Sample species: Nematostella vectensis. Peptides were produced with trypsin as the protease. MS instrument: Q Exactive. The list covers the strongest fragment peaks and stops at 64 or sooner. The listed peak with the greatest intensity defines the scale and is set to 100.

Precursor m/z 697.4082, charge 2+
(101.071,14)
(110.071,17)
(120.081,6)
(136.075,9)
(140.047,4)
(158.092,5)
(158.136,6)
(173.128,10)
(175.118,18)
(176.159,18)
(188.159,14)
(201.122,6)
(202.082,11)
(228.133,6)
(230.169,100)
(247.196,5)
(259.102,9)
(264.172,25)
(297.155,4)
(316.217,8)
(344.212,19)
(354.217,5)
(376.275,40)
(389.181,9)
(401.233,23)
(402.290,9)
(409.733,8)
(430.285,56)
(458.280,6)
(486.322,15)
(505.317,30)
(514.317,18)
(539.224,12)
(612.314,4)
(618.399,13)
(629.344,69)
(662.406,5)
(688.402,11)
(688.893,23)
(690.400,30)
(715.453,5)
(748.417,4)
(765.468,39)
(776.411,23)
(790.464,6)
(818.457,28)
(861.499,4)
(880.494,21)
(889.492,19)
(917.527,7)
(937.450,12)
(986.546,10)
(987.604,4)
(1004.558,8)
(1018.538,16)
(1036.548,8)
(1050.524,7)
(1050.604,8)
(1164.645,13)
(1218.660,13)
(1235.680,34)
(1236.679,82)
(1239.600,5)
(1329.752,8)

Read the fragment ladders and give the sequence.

The 2+ precursor ion, m/z 697.4082, has neutral mass 1392.802 Da.

y series, C-terminal end first, starting from the mass of water plus a proton (19.018):
y1 376.275: +357.257 = K(+229.16)
y2 505.317: +129.042 = E
y3 618.399: +113.082 = L/I
y4 765.468: +147.069 = F
y5 880.494: +115.026 = D
y7 1050.604: +170.110 = perhaps A + V, or G + L/I (order unknown)
Mass difference, last y ion to MH+: 343.21 = N with the terminal +229.16

b series, reading in from the N-terminus, initial value a proton (1.007):
b1 344.212: +343.205 = N with the terminal +229.16
b2 401.233: +57.021 = G
b3 514.317: +113.084 = L/I
b4 629.344: +115.027 = D
b5 776.411: +147.067 = F
b6 889.492: +113.081 = L/I
b7 1018.538: +129.046 = E
Whole peptide (MH+, less water) minus the last b ion: 357.26 = K(+229.16)

The match is (+229.16)-NGIDFIEK(+229.16) (calculated mass 1392.802 Da). Note that the steps do not separate L from I.

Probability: 0.99
Fragment ions:
- Imm-F, 120.08
- intact tag, 230.17
- a1, 316.22
- b1, 344.21
- y1, 376.28
- b2, 401.23
- a3, 486.32
- y2, 505.32
- b3, 514.32
- b4-NH3, 612.31
- y3, 618.40
- b4, 629.34
- parent-H2O(2+), 688.40
- parent-NH3(2+), 688.89
- a5, 748.42
- y4, 765.47
- b5, 776.41
- a6, 861.50
- y5, 880.49
- b6, 889.49
- b7, 1018.54
- y7, 1050.60